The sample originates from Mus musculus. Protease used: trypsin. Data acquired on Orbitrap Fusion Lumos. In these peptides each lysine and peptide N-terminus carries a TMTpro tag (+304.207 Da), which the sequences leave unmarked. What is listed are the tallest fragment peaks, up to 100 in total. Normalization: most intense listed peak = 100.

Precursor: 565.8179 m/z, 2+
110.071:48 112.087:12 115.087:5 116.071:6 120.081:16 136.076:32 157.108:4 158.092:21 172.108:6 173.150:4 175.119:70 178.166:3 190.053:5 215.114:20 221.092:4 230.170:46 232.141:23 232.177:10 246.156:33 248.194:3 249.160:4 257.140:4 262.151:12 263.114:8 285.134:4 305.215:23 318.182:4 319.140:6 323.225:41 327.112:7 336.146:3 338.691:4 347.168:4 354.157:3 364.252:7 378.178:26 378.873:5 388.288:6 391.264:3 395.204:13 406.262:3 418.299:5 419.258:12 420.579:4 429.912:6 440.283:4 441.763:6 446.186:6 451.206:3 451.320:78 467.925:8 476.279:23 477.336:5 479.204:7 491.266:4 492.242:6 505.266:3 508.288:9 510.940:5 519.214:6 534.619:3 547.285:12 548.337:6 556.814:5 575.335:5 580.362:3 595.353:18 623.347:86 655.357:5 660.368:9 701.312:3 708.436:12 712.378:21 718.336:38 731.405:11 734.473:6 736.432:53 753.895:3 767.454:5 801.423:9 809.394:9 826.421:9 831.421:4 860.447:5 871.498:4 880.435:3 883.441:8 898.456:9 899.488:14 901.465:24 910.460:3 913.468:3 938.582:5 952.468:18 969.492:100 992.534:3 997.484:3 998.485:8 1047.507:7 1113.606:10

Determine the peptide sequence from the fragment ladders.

The uncharged mass of the precursor at m/z 565.8179 (2+) is 1129.621 Da.

y fragments, read from the C-terminus, starting with one water and one proton (19.018):
y1 175.119: +156.101 = R
y2 232.141: +57.022 = G
y3 395.204: +163.063 = Y
y4 508.288: +113.084 = L/I
y5 655.357: +147.069 = F
y6 712.378: +57.021 = G
The last y ion falls 418.25 short of MH+, which corresponds to N with the terminal +304.21

b ions: N-terminus first, starting mass one proton (1.007):
b1 419.258: +418.251 = N with the terminal +304.21
b2 476.279: +57.021 = G
b3 623.347: +147.068 = F
b4 736.432: +113.085 = L/I
b5 899.488: +163.056 = Y
Beyond the last b ion, up to the whole peptide (MH+, less water): 213.13 = a gap that fits G + R, or N + V (order open)

The match is NGFIYGR (calculated mass 1129.620 Da). These steps cannot tell L from I.

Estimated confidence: very high
What each peak is:
112.087  immonium R-NH3
120.081  immonium F
136.076  immonium Y
157.108  y1-H2O
158.092  y1-NH3
175.119  y1
215.114  y2-NH3
232.141  y2
305.215  tag ion
318.182  int GFI
378.178  y3-NH3
391.264  a1
395.204  y3
419.258  b1
476.279  b2
491.266  y4-NH3
508.288  y4
556.814  precursor-H2O(2+)
595.353  a3
623.347  b3
655.357  y5
708.436  a4
712.378  y6
736.432  b4
871.498  a5
899.488  b5